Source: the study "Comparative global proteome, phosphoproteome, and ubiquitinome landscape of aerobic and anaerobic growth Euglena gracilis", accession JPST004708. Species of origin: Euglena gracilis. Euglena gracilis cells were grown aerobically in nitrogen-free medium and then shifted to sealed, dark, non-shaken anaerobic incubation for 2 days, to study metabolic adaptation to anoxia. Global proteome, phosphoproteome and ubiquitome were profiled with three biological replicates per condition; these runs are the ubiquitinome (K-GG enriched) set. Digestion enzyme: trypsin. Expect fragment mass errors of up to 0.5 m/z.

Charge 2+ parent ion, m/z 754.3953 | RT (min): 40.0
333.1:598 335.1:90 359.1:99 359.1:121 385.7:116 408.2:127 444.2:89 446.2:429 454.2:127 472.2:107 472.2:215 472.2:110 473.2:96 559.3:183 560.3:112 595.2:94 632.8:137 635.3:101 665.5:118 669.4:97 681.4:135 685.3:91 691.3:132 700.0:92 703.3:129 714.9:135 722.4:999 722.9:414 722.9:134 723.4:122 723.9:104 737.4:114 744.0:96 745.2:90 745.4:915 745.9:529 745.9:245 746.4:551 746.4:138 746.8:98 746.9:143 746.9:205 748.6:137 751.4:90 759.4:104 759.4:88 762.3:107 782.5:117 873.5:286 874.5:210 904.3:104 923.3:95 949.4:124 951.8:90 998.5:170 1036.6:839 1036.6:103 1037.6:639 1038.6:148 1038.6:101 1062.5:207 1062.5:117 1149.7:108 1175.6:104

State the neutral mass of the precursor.
In daltons, 1506.776, from (m/z − 1.00728) × 2.

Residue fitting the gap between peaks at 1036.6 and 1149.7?
The gap comes to 113.1. The residue that fits is leucine or isoleucine (L/I), residue mass 113.1.

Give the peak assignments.
* 333.1 = y3
* 446.2 = y4
* 559.3 = y5
* 759.4 = y7
* 873.5 = y8
* 1036.6 = y9
* 1149.7 = y10
* 359.1 = b3
* 472.2 = b4
* 635.3 = b5
* 949.4 = b8
* 1062.5 = b9
* 1175.6 = b10
* 454.2 = b4-H2O
* 444.2 = a4
* 745.4 = prec-H2O^2

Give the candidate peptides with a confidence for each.
M(+15.99)PNIYNSLLIEGK (0.99)

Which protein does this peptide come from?
ATP synthase subunit beta, chloroplastic (atpB, P31476), residues 29 to 41.

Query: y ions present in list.
y3, y4, y5, y7, y8, y9 and y10.

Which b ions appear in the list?
b3, b4, b5, b8, b9 and b10.